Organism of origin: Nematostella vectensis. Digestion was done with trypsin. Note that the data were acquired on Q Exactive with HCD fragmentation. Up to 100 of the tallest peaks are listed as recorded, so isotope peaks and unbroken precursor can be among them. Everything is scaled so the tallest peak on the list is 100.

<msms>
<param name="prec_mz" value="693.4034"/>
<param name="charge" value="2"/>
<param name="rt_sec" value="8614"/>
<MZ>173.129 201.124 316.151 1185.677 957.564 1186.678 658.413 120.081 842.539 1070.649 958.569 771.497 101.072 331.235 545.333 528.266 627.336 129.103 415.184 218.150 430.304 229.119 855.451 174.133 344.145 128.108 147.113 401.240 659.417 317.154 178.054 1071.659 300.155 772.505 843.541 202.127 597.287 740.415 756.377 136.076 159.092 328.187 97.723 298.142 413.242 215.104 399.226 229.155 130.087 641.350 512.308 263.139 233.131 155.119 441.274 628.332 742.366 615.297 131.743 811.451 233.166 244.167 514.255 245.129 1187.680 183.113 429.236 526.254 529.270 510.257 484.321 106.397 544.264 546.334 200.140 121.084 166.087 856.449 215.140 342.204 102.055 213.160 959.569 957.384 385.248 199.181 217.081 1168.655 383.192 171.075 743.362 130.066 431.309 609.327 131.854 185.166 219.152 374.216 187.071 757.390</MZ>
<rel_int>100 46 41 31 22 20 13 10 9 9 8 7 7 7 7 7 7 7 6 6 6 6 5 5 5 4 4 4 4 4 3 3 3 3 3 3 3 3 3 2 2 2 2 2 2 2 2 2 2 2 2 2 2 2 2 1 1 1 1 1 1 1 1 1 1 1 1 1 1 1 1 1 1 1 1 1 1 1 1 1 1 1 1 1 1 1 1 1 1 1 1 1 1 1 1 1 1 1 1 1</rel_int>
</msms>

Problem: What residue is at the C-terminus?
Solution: Lysine, K.

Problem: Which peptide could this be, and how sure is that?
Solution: TVDIDAILDVIAK (99%)

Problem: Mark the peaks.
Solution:
  147.113 y_1
  218.150 y_2
  331.235 y_3
  430.304 y_4
  545.333 y_5
  658.413 y_6
  771.497 y_7
  842.539 y_8
  957.564 y_9
  1070.649 y_10
  1185.677 y_11
  201.124 b_2
  316.151 b_3
  429.236 b_4
  544.264 b_5
  615.297 b_6
  1168.655 b_11
  129.103 y_1-H2O
  130.087 y_1-NH3
  200.140 y_2-H2O
  183.113 b_2-H2O
  298.142 b_3-H2O
  526.254 b_5-H2O
  597.287 b_6-H2O
  173.129 a_2
  401.240 a_4
  185.166 internal VI-CO
  187.071 internal DA
  213.160 internal VI
  215.104 internal VD
  229.119 internal DI
  300.155 internal IDA
  328.187 internal VDI
  342.204 internal ILD
  344.145 internal DID
  399.226 internal DVIA
  413.242 internal IDAI
  415.184 internal DIDA
  441.274 internal ILDV
  174.133 a_2 isotope
  202.127 b_2 isotope
  219.152 y_2 isotope
  317.154 b_3 isotope
  431.309 y_4 isotope
  546.334 y_5 isotope
  659.417 y_6 isotope
  772.505 y_7 isotope
  843.541 y_8 isotope
  958.569 y_9 isotope
  959.569 y_9 2nd isotope
  1071.659 y_10 isotope
  1186.678 y_11 isotope
  1187.680 y_11 2nd isotope

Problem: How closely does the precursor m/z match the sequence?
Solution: Calc. m/z 693.3979, error +7.9 ppm.

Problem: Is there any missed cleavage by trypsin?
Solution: It has none.

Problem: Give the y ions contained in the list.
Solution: y1, y2, y3, y4, y5, y6, y7, y8, y9, y10 and y11.

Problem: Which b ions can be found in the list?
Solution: b2, b3, b4, b5, b6 and b11.